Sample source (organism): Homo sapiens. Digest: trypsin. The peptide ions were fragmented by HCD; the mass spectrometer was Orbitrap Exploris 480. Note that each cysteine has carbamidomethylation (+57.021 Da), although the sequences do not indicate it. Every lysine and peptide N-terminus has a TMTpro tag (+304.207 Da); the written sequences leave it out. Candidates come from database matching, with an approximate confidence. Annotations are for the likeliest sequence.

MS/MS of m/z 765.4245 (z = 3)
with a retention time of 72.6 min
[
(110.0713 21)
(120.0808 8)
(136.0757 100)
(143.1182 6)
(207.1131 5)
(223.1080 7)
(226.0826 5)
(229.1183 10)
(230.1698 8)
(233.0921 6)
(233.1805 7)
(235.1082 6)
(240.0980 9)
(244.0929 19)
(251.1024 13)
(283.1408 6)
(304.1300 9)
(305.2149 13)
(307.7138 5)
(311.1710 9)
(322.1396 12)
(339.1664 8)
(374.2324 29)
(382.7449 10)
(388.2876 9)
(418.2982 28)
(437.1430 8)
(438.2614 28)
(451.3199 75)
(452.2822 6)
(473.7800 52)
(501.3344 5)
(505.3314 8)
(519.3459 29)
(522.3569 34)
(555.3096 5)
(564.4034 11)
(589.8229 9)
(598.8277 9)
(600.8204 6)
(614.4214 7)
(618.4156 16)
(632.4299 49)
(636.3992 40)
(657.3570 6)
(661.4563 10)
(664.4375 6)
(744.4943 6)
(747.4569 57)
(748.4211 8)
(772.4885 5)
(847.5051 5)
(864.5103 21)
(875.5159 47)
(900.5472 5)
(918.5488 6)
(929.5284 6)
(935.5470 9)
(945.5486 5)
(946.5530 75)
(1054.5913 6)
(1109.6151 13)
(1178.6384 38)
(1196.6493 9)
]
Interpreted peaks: 451.32: y1, 522.36: y2, 636.40: y3, 864.51: y5, 935.55: y6, 418.30: b1, 519.35: b2, 632.43: b3, 747.46: b4, 875.52: b5, 946.55: b6, 1109.62: b7, 1196.65: b8, 505.33: y2-17, 748.42: y4-17, 501.33: b2-18, 614.42: b3-18, 929.53: b6-17, 1178.64: b8-18, 207.11: internal-AY-28, 223.11: internal-YS-28, 229.12: internal-LD, 233.09: internal-YS-18, 235.11: internal-AY, 244.09: internal-DQ, 251.10: internal-YS, 304.13: internal-AYS-18, 322.14: internal-AYS, 136.08: imm(Y), 305.21: tag ion
Sequences that fit:
1) LTLDQAYSYAVENAK: 99%
Mods: only the fixed ones
Mass error: +2.9 ppm
Share of listed intensity explained: 68%
Backbone bonds with an ion: 13 of 14
Source protein: Tryptophan--tRNA ligase, cytoplasmic (WARS1, P23381)
Position in protein: 206-220